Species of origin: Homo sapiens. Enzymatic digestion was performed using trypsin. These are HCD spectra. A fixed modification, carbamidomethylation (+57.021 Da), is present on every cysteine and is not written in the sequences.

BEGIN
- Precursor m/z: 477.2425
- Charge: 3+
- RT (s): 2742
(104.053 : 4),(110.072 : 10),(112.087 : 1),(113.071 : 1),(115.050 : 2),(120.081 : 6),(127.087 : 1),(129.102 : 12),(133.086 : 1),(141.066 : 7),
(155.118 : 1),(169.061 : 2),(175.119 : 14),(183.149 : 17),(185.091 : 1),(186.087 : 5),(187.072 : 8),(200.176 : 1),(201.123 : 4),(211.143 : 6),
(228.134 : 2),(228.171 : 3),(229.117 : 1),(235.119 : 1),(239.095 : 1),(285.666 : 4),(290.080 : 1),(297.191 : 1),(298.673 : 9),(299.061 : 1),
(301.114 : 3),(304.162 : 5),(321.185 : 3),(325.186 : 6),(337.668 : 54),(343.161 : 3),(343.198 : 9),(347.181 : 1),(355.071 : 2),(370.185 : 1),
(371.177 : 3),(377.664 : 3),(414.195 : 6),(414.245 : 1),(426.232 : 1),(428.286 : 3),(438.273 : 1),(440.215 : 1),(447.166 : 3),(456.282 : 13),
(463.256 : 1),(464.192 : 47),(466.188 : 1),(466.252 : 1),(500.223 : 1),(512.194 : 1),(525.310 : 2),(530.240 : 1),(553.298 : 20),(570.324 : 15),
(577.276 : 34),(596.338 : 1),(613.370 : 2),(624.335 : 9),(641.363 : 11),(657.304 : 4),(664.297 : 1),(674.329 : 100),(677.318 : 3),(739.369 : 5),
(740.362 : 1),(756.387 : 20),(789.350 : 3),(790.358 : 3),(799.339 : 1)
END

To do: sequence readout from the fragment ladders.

Given a precursor m/z of 477.2425 and a charge of 3+, the neutral mass equals 1428.706 Da.

The y series is read from the C-terminus and starts from water plus a proton (19.018):
y1 175.119: +156.101 = R
y2 304.162: +129.043 = E
y3 464.192: +160.030 = C(+57.02)
y4 577.276: +113.084 = L/I
y5 674.329: +97.053 = P
y6 789.350: +115.021 = D
Whole peptide (MH+) minus the last y ion: 640.36 = an unresolved gap

b series read N-terminus first; origin at a proton (1.007):
b2 228.171: +227.164 = a gap consistent with K + V
b3 343.198: +115.027 = D
b4 456.282: +113.084 = L/I
b5 570.324: +114.042 = N
b6 641.363: +71.039 = A
b7 756.387: +115.024 = D

Together the steps give [227.164 Da]DLNADPLCER, with each open stretch written as its mass. L = Leu or Ile.

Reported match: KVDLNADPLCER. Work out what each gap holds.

KV weighs 227.163, for the gap of 227.164.
The peptide's calculated mass is 1428.703 Da.

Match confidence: near certain
Annotation: {"112.087": "imm R-NH3", "175.119": "y1", "186.087": "int. NA", "187.072": "int. AD", "200.176": "a2", "201.123": "int. DL-CO", "211.143": "b2-NH3", "228.134": "int. LN", "228.171": "b2", "229.117": "int. DL", "285.666": "b5²⁺", "290.080": "int. CE", "301.114": "int. NAD", "304.162": "y2", "321.185": "b6²⁺", "325.186": "b3-H2O", "337.668": "y5²⁺", "343.161": "int. DLN", "343.198": "b3", "370.185": "b7-NH3²⁺", "371.177": "int. PLC", "414.195": "int. DLNA", "428.286": "a4", "438.273": "b4-H2O", "447.166": "y3-NH3", "456.282": "b4", "464.192": "y3", "553.298": "b5-NH3", "570.324": "b5", "577.276": "y4", "613.370": "a6", "624.335": "b6-NH3", "641.363": "b6", "657.304": "y5-NH3", "674.329": "y5", "739.369": "b7-NH3", "756.387": "b7", "789.350": "y6"}